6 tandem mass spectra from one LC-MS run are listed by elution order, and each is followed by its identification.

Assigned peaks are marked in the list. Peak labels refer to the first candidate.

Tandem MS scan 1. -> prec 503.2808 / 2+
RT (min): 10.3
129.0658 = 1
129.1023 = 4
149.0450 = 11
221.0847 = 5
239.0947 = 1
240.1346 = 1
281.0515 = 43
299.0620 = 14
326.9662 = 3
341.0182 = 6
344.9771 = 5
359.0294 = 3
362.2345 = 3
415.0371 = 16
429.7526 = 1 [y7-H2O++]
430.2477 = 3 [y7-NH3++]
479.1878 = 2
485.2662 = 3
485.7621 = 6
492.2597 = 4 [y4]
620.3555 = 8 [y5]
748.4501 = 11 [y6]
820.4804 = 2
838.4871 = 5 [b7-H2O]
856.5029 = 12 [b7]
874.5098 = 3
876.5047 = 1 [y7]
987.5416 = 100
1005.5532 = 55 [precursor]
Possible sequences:
#1 EQKKRVSM [good, 90%]
Theoretical neutral mass: 1004.5437 Da
Explained intensity: 30%
Bond coverage: 5 of 7
Organism: Homo sapiens

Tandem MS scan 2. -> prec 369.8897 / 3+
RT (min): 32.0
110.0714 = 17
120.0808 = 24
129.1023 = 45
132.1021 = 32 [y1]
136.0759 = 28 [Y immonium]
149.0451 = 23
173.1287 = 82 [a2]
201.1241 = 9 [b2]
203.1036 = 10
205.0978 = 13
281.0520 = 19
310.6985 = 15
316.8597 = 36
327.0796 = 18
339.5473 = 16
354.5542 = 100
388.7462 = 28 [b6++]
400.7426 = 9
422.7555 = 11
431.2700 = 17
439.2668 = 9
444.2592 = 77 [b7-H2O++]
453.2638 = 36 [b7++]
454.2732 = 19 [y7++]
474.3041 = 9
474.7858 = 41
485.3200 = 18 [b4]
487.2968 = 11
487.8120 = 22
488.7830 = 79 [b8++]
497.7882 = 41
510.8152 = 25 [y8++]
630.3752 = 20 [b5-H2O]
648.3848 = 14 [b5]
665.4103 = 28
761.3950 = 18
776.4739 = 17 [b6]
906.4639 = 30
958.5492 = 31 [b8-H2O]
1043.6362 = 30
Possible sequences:
#1 SLRKYKEAL [firm, 99%]
Theoretical neutral mass: 1106.6448 Da
Explained intensity: 46%
Bond coverage: 7 of 8
Organism: Homo sapiens

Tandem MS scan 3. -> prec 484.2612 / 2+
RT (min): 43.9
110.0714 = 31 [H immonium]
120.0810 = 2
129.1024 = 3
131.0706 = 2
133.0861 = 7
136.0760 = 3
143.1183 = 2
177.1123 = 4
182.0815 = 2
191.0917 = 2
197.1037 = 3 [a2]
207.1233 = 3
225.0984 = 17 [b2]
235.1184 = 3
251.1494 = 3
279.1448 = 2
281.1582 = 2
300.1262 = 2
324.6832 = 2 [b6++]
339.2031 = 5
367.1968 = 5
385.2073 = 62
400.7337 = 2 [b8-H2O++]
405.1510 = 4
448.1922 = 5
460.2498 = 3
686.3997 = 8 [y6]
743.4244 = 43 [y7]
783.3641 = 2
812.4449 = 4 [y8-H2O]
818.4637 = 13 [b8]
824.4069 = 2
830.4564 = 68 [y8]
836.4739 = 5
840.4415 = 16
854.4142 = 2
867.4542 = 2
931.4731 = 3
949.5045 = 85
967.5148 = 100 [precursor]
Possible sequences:
#1 HSGPLRVAM [firm, 99%]
Theoretical neutral mass: 966.5069 Da
Explained intensity: 54%
Bond coverage: 5 of 8
Organism: Homo sapiens

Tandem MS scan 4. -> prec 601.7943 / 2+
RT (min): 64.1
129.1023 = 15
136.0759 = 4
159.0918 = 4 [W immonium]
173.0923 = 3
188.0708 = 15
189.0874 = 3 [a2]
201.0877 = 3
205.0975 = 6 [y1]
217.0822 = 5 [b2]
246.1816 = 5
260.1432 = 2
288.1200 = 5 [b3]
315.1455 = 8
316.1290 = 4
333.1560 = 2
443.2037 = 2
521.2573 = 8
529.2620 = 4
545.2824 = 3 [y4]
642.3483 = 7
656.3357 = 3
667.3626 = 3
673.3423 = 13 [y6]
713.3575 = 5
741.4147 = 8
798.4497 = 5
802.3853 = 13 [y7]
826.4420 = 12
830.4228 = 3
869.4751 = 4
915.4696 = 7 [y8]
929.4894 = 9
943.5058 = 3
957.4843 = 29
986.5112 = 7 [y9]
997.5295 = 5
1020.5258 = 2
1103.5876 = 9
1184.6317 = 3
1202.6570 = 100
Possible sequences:
#1 SEALEAGPRSW [firm, 99%]
Theoretical neutral mass: 1201.5728 Da
Explained intensity: 19%
Bond coverage: 6 of 10
Organism: Homo sapiens
Likely co-fragmented peptide: RLGEAEGLMKV/2 at m/z 601.83, with y2 (246.1816); b6 (656.3357); b7 (713.3575); b8 (826.4420); b9 (957.4843)

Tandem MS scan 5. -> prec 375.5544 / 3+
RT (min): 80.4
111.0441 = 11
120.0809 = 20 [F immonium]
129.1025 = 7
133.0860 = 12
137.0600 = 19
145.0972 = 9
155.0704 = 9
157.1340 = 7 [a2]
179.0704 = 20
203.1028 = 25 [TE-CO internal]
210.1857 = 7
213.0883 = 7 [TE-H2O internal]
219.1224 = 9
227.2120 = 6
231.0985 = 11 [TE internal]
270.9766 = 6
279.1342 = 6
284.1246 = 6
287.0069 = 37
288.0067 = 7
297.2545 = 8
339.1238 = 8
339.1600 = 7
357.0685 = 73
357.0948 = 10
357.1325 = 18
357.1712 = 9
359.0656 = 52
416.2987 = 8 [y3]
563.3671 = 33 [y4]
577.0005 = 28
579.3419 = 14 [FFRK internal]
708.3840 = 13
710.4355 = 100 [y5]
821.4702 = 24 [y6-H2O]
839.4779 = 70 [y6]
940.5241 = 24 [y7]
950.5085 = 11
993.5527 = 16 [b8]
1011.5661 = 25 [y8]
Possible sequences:
#1 IATEFFRKL [firm, 99%]
Theoretical neutral mass: 1123.6390 Da
Explained intensity: 48%
Bond coverage: 7 of 8
Organism: Homo sapiens

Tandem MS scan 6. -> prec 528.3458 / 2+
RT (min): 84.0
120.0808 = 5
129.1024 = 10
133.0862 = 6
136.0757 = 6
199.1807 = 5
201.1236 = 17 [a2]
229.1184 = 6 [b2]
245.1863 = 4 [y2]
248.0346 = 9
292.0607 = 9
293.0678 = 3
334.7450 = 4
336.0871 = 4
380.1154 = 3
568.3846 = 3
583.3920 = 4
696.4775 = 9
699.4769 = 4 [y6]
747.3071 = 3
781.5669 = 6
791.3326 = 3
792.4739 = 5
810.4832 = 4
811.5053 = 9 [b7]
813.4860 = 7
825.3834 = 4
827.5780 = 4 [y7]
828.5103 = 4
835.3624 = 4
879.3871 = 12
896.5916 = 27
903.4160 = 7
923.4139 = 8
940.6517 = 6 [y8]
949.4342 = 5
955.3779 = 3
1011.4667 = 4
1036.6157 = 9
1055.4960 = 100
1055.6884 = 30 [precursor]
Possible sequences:
#1 DIKLKNVLL [good, 90%]
Theoretical neutral mass: 1054.6750 Da
Explained intensity: 21%
Bond coverage: 4 of 8
Organism: Homo sapiens

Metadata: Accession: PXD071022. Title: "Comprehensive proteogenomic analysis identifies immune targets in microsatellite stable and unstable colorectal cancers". Organism: Homo sapiens. The sample: material: primary tumor tissue (colon); clinical group: colorectal signet ring cell carcinoma; extract: HLA class I peptides (W6/32 immunoprecipitation). No protease digestion was performed before the peptides were measured. The mass spectrometer used for acquisition was Orbitrap Ascend.